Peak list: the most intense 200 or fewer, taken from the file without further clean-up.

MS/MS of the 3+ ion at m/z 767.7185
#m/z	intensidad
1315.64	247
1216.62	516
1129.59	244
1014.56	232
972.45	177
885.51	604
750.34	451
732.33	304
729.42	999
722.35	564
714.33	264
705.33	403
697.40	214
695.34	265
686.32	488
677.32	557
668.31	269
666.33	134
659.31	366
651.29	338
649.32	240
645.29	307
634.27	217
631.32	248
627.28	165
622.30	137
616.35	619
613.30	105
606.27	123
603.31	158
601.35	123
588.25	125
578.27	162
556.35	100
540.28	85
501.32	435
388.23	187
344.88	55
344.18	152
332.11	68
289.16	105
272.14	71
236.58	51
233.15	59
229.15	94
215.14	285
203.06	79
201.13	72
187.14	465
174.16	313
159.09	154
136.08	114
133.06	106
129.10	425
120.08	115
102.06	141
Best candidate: TLEWDVNNLSDEGVLDLVNR
Match probability: 99%
Modified residues: none
Elemental formula: C99H157N27O36
Calculated mass: 2300.1285 Da
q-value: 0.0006
Residues the ladder does not order: T1-L2, W4-D5, V6-N8, G13-V14, N19-R20
Assignments: 159.09 imm(W) | 187.14 a2+ | 203.06 int(SD) | 215.14 b2+ | 272.14 y2-NH3+ | 289.16 y2+ | 332.11 int(SDE) | 344.18 b3+ | 388.23 y3+ | 501.32 y4+ | 616.35 y5+ | 627.28 b5-H2O+ | 645.29 b5+ | 729.42 y6+ | 885.51 y8+ | 972.45 b8+ | 1014.56 y9+ | 1129.59 y10+ | 1216.62 y11+

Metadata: Cleavage enzyme: trypsin.